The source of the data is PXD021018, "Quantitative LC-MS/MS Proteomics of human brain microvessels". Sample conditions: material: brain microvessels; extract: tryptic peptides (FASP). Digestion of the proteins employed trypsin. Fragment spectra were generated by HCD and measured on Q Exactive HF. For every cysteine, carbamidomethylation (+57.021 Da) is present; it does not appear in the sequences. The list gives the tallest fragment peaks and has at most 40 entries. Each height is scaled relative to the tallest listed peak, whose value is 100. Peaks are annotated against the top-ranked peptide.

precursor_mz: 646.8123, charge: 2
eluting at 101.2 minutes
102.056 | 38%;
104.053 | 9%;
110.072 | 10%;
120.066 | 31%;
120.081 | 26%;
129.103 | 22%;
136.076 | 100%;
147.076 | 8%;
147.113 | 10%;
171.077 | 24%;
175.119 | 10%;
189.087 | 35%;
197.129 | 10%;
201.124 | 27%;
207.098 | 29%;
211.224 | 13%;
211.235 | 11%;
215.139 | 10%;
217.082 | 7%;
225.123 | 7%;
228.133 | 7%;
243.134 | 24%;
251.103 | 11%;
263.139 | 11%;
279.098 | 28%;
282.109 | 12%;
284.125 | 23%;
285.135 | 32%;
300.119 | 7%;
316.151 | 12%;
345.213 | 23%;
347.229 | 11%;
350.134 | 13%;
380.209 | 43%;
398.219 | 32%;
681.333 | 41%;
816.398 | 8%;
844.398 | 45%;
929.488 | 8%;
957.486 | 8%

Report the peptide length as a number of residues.
11 residues in total.

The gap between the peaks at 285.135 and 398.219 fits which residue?
Observed 113.084, residue mass 113.084, matched to leucine or isoleucine (L/I).

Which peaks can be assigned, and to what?
y1 120.07, y2 207.10, b2 285.14, b3 398.22, b6 681.33, b7 844.40, b8 957.49, y1-H2O 102.06, y2-H2O 189.09, b3-H2O 380.21, a8 929.49, int. LE-CO 215.14, int. ES 217.08, int. LE-H2O 225.12, int. LE 243.13, int. DY-CO 251.10, int. DY 279.10, int. PAD 284.13, int. ADY 350.13, imm. H 110.07, imm. F 120.08, imm. Y 136.08

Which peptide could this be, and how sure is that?
HFIPADYLEST
How sure: 99%

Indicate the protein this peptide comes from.
Sorbin and SH3 domain-containing protein 1 (SORBS1, Q9BX66), residues 716 to 726.

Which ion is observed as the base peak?
m/z: 136.076 | Ion: imm. Y | Description: the immonium ion of tyrosine